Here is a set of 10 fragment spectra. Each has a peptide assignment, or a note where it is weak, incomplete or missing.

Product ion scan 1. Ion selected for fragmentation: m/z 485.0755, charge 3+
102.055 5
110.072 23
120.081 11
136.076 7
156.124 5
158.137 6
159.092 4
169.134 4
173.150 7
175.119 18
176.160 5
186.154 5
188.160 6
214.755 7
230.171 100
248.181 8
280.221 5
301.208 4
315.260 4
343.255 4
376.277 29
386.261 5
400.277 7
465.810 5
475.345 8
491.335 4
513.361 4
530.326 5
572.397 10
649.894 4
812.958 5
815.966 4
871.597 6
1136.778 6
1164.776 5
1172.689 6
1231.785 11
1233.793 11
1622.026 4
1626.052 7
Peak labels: nothing assigned
Hits: no confident match

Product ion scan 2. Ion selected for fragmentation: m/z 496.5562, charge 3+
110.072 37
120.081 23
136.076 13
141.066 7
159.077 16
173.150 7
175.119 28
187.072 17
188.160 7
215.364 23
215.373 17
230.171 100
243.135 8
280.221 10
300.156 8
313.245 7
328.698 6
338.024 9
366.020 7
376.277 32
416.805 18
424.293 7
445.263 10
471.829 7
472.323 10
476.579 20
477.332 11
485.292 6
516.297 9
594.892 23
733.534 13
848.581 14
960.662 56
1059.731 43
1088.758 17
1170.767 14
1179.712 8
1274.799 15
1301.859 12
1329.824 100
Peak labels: nothing assigned
Hits: not identified

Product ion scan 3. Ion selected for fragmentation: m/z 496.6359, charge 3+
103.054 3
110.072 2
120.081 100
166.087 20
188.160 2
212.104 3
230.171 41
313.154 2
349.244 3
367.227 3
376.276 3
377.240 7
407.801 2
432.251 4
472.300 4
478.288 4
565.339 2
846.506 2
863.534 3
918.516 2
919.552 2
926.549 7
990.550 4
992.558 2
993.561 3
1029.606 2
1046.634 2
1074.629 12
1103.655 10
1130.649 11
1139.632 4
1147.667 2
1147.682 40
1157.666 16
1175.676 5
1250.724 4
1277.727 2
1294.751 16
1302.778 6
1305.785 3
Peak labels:
230.17,whole tag
1074.63,y7
376.28,y1
846.51,y5
Hits:
#1 [TMT6plex]-LALDERGQK[TMT6plex] - very low

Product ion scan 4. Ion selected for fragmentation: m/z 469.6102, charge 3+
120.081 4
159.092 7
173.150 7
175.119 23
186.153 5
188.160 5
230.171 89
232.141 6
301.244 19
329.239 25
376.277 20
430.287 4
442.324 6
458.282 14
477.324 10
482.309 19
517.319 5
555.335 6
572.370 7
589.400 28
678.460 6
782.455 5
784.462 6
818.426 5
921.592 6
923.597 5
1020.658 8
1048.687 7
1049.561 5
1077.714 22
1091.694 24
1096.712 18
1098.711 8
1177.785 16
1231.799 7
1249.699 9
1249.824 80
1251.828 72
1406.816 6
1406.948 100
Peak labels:
230.17,whole tag
589.40,y3
329.24,b1
376.28,y1
301.24,a1
572.37,y3-NH3
159.09,immonium W
1406.82,precursor
818.43,b5
517.32,b3
430.29,b2
Hits:
#1 [TMT6plex]-VTSWDGRK[TMT6plex] - moderate

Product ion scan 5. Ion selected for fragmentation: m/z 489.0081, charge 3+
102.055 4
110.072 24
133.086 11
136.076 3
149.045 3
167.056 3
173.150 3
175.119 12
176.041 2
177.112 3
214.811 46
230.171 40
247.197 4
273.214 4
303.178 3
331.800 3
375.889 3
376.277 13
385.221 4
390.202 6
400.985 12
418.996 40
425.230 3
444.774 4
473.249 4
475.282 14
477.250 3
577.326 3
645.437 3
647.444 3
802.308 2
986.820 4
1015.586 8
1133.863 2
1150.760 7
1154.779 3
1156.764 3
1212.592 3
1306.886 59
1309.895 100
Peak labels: nothing assigned
Hits: no reliable match

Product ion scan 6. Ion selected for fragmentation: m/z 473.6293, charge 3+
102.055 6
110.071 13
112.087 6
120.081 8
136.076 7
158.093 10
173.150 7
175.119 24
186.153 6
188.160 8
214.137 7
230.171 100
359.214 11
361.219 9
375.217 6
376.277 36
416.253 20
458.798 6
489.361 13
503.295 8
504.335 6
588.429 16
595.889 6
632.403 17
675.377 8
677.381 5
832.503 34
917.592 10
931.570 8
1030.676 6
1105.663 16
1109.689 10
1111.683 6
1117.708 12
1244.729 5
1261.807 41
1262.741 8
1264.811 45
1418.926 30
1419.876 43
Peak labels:
230.17,whole tag
175.12,y1
158.09,y1-NH3
503.30,y5
112.09,immonium R-NH3
102.06,immonium E
458.80,b4 2+
Hits:
#1 [TMT6plex]-SLK[TMT6plex]EISAGR - low

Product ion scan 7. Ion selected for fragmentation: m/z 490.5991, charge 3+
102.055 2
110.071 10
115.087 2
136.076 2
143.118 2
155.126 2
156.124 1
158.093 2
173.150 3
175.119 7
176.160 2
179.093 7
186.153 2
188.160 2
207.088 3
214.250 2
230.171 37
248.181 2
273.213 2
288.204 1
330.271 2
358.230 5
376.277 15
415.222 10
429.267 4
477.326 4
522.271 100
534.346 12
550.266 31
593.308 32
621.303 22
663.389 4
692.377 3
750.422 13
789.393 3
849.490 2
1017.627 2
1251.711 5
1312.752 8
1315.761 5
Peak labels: nothing assigned
Hits: no peptide assigned

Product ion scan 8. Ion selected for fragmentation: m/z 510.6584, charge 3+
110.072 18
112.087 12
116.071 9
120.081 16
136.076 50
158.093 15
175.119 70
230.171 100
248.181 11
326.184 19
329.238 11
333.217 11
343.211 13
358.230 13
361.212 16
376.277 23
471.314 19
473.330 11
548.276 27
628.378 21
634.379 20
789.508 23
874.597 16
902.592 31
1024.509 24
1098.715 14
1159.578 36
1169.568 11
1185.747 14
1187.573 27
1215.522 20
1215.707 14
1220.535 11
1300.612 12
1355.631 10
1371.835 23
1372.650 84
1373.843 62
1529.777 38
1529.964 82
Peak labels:
230.17,whole tag
1529.96,precursor
175.12,y1
902.59,b4
789.51,b3
628.38,y6
874.60,a4
361.21,b1
158.09,y1-NH3
1185.75,b7
1098.72,b6
112.09,immonium R-NH3
333.22,a1
Hits:
#1 [TMT6plex]-MAK[TMT6plex]IPVSLGR - high

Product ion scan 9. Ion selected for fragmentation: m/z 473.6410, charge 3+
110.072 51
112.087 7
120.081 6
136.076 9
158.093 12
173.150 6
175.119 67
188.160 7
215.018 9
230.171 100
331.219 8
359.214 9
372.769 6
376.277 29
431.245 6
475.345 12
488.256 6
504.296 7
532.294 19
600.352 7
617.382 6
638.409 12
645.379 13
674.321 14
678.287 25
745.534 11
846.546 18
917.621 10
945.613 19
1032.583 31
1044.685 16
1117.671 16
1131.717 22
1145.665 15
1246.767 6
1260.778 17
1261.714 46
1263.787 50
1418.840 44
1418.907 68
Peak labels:
230.17,whole tag
1418.91,precursor
175.12,y1
1131.72,b7
945.61,b5
846.55,b4
1044.69,b6
158.09,y1-NH3
917.62,a5
112.09,immonium R-NH3
Hits:
#1 [TMT6plex]-GTTK[TMT6plex]VVSIR - moderate

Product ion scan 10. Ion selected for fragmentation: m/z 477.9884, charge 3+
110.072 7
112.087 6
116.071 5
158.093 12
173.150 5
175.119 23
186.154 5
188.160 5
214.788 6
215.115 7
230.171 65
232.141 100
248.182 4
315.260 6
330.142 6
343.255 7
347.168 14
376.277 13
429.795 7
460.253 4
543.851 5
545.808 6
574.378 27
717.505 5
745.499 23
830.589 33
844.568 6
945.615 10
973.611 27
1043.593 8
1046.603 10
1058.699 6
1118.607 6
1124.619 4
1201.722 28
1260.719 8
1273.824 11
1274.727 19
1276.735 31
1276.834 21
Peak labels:
230.17,whole tag
574.38,y3
745.50,b3
376.28,y1
429.80,b4 2+
717.51,a3
Hits:
#1 [TMT6plex]-SK[TMT6plex]AITPK[TMT6plex] - very low
#2 [TMT6plex]-K[TMT6plex]TGIPTK[TMT6plex] - very low
#3 [TMT6plex]-ISAK[TMT6plex]PTK[TMT6plex] - very low
The evidence is split between these peptides.

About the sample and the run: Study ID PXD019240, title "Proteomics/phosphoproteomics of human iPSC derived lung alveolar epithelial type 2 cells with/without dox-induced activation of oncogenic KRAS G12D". Origin (species): Homo sapiens. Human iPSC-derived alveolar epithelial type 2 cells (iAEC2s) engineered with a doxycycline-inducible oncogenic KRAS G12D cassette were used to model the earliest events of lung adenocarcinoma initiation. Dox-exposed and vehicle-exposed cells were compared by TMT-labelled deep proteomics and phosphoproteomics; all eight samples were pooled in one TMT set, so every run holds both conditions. Proteolytic enzyme: trypsin. Measurements were performed with Q Exactive HF-X as the instrument. Fragment m/z values are singly charged equivalents where a charge could be assigned, and as recorded otherwise.